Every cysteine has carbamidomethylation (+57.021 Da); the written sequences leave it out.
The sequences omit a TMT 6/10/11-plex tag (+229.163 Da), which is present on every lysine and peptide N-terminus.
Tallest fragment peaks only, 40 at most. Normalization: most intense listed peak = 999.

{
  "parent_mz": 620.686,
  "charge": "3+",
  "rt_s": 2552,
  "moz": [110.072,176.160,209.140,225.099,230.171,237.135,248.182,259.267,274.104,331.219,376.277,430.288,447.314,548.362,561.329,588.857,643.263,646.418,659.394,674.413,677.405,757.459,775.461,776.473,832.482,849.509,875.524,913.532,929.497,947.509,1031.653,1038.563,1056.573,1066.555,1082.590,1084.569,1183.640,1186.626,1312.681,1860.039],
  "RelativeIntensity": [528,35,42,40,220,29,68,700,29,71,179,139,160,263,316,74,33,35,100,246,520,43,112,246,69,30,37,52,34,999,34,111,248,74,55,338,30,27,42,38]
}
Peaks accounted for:
* 947.509 = b7
* 110.072 = imm H
* 677.405 = y4
* 1084.569 = b8
* 561.329 = b3
* 548.362 = y3
* 1056.573 = a8
* 776.473 = y5
* 674.413 = b4
* 230.171 = intact tag
* 376.277 = y1
* 447.314 = y2
* 430.288 = b2
* 775.461 = b5
* 659.394 = y4-H2O
* 1066.555 = b8-H2O
* 331.219 = b1
* 832.482 = b6
* 913.532 = y6
* 1312.681 = b10
* 209.140 = internal HV-CO
* 1860.039 = precursor
* 646.418 = a4
* 929.497 = b7-H2O
* 1183.640 = b9
* 274.104 = internal TGD
* 237.135 = internal HV
* 1186.626 = y9
Interpretation: TVMITGDHVETAK 90%
Modified residues: only the fixed ones
Explained intensity: 80%
Bond coverage: 12 of 12
Organism: Bacillus subtilis
Order not fixed by the main ion series: none

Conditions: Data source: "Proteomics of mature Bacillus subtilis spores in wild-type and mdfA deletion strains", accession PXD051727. Sample organism: Bacillus subtilis PY79. Experimental condition: strain: PY79; material: mature spores; extract: high pH reversed-phase peptide fraction; fraction: 4. The protease here was trypsin. Spectrometer: Orbitrap Fusion.